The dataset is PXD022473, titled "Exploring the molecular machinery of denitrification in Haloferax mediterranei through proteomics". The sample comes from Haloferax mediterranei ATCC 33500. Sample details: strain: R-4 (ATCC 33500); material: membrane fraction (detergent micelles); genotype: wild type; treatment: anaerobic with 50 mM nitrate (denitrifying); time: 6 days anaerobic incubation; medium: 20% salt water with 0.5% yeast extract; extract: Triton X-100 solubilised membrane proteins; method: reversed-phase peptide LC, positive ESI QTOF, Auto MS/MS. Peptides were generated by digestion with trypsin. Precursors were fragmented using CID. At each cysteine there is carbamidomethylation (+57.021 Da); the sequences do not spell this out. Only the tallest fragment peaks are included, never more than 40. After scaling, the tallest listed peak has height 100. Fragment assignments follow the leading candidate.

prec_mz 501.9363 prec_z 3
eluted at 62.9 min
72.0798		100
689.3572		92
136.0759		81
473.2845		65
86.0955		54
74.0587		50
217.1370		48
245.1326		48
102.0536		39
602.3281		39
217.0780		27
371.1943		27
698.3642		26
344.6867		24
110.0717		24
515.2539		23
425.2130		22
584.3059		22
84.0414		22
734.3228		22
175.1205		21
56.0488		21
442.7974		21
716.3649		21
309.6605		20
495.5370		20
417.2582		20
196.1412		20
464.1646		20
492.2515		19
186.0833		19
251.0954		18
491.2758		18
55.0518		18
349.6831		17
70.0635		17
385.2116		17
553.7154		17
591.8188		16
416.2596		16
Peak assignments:
175.1205 y1
416.2596 y3
473.2845 y4
602.3281 y5
689.3572 y6
245.1326 b2
716.3649 b7
584.3059 y5-18
698.3642 b7-18
217.1370 a2
371.1943 int(AGLE)
72.0798 imm V
86.0955 imm L/I
Peptide: MIAGLETVSEGQIR 99%
Modifications: none
Formula: C63H110N18O22S
Theoretical neutral mass: 1502.7763 Da
Error: +7.2 ppm
Species: Haloferax mediterranei
Observed mass: 1502.787 Da
Order not shown by the fragments: M1-I2, A3-T7, Q12-I13